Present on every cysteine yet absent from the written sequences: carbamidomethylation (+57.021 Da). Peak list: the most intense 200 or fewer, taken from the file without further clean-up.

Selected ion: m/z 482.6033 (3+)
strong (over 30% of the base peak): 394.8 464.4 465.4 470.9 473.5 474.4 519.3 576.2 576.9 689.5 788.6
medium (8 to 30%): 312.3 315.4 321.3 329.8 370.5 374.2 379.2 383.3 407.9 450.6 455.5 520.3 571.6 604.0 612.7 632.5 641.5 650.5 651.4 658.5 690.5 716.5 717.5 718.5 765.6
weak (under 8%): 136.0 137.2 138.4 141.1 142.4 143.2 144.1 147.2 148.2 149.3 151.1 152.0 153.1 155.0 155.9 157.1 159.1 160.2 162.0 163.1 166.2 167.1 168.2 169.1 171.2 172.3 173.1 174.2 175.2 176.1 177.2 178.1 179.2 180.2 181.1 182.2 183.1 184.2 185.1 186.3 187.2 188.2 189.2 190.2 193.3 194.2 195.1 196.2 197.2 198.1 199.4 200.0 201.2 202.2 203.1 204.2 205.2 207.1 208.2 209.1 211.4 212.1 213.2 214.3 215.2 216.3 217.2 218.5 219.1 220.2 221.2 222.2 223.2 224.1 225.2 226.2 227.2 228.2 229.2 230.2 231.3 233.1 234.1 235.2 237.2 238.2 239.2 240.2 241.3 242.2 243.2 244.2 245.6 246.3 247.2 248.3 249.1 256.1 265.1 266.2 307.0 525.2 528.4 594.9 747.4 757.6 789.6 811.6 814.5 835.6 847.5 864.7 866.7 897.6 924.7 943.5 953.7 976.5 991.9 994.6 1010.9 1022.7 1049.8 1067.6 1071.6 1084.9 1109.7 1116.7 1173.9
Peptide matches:
#1 TKNQSVVGIGEVSK | 0.99
PTMs: none
Chemical formula: C61H108N18O22
Precursor mass error: -0.3 ppm
Explained intensity: 41%
Bond coverage: 6 of 13
Source protein: Uncharacterized protein (NWMN_2045, A0A0H3K9S4)
Taxon: Staphylococcus aureus
Assignments: 230.2 is b2+, 329.8 is b6++, 370.5 is b7-H2O++, 379.2 is b7++, 394.8 is y8++, 407.9 is b8++, 455.5 is b9-H2O++, 464.4 is b9++, 519.3 is y5+, 520.3 is y5+ M+1, 632.5 is y6+, 650.5 is b13++, 658.5 is b6+, 689.5 is y7+, 690.5 is y7+ M+1, 757.6 is b7+, 788.6 is y8+, 789.6 is y8+ M+1, 814.5 is b8+

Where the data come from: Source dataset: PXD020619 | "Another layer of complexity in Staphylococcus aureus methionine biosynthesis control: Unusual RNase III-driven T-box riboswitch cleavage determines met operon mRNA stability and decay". Taxon: Staphylococcus aureus subsp. aureus str. Newman. Proteolytic enzyme: trypsin. MS2 resolution: low (0.5 m/z tolerance).